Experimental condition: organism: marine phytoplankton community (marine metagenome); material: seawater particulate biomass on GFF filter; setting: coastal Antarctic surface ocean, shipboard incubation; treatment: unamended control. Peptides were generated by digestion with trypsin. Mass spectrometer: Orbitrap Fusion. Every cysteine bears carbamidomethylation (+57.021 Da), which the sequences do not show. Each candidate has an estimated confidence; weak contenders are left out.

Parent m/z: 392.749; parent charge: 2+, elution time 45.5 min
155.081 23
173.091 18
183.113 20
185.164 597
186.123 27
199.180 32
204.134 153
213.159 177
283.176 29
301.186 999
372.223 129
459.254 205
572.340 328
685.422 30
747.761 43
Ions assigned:
mz,ion
204.134,y2 +GK
301.186,y3 +P
372.223,y4 +A
459.254,y5 +S
572.340,y6 +I
685.422,y7 +I
213.159,b2 +VI
186.123,y2-18
283.176,y3-18
185.164,a2
155.081,int(PG)
Rank 1: VIISAPGK, very strong, 99%
Modified residues: none; Formula: C36H65N9O10; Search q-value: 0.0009; Measured neutral mass: 783.483 Da